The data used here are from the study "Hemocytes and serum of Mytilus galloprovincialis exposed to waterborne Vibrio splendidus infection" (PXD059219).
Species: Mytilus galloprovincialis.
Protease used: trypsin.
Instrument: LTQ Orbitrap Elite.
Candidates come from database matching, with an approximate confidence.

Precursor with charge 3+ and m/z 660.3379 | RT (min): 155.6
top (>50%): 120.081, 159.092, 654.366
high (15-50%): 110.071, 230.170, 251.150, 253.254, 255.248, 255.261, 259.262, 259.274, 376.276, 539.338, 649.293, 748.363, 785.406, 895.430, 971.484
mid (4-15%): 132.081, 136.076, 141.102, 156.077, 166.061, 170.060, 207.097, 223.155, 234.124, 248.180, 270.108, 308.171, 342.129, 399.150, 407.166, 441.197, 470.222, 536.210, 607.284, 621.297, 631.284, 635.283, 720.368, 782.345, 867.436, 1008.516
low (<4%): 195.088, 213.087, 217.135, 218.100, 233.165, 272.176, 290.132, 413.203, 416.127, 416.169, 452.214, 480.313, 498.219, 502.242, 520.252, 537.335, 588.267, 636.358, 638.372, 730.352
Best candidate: LHGPDEVFIWMDYK(tmt)
Reliability: high
Other possibilities: nothing close
Modifications: a TMT 6/10/11-plex tag on K14
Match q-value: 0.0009
Protein: Retinol-binding protein 4 (MGAL_10B023796, A0A8B6BQI5)
Precursor neutral mass: 1977.992 Da
Order taken from the database: L1-H2, P4-D5
Peaks accounted for: 110.071 Imm-H, 120.081 Imm-F, 136.076 Imm-Y, 159.092 Imm-W, 195.088 internal HG, 213.087 internal PD, 223.155 a2, 230.170 intact tag, 251.150 b2, 270.108 internal GPD, 308.171 b3, 342.129 internal PDE, 376.276 y1, 399.150 internal GPDE, 407.166 internal HGPD, 441.197 internal PDEV, 502.242 b5-H2O, 520.252 b5, 539.338 y2, 588.267 internal PDEVF, 621.297 a6, 631.284 b6-H2O, 636.358 y3-H2O, 649.293 b6, 654.366 y3, 720.368 a7, 730.352 b7-H2O, 748.363 b7, 785.406 y4, 867.436 a8, 895.430 b8, 971.484 y5, 1008.516 b9